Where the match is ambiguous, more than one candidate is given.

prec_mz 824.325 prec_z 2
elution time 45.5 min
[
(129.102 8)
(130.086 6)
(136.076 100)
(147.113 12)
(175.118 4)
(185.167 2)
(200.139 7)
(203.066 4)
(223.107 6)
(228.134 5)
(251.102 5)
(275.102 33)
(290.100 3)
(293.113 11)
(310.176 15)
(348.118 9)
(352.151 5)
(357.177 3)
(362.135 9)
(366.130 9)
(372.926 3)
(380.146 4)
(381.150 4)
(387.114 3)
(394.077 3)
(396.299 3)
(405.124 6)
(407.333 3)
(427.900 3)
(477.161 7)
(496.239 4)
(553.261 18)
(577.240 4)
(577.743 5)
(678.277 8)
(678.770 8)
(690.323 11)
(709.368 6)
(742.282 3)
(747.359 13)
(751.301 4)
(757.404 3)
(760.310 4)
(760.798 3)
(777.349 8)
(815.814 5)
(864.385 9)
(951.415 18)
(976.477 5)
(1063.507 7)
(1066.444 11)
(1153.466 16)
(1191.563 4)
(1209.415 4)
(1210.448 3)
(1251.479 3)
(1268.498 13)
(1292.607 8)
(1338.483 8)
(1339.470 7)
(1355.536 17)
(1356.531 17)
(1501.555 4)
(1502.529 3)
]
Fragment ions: 147.113 y1 +K, 310.176 y2 +Y, 496.239 y4 +GE, 553.261 y5 +G, 690.323 y6 +H, 777.349 y7 +S, 864.385 y8 +S, 951.415 y9 +S, 1066.444 y10 +D, 1153.466 y11 +S, 577.240 y11++, 1268.498 y12 +D, 1355.536 y13 +S, 678.277 y13++, 293.113 b2 +(ac)-SY, 380.146 b3 +S, 1209.415 b12, 1338.483 b13 +E, 129.102 y1-H2O, 130.086 y1-NH3, 1251.479 y12-NH3, 275.102 b2-H2O, 362.135 b3-H2O, 477.161 b4-H2O, 352.151 a3, 815.814 precursor-NH3++, 203.066 internal-SD, 223.107 internal-YS-CO, 251.102 internal-YS, 290.100 internal-SDS, 348.118 internal-YSD-H2O, 366.130 internal-YSD, 381.150 internal-HGGE, 405.124 internal-SDSD, 136.076 imm(Y), 577.743 y11++ 13C, 1356.531 y13 13C
Proposed sequence: (ac)-SYSDSDSSSHGGEYK
Probability correct: 99%
Chemical formula: C67H94N18O31 | Calculated mass: 1646.6332 Da | Bond coverage: 13 of 14 | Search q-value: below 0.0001

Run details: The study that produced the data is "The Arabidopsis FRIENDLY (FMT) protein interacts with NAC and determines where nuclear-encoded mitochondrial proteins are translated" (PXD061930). The sample was sourced from Arabidopsis thaliana. The study asks which proteins are near the Arabidopsis FRIENDLY (FMT) protein during translation, using TurboID proximity labelling. Seedlings expressing Turbo-FMT or the Turbo-YFP control were labelled with biotin, with or without prior cycloheximide to block translation. Biotinylated proteins were purified and identified by LC-MS/MS. Conditions of this sample: material: seedlings; time: 8 days growth, 6 h biotin labelling; medium: liquid medium; extract: streptavidin-purified biotinylated proteins, on-bead trypsin digest. The protease here was trypsin. Measured on Q Exactive Plus.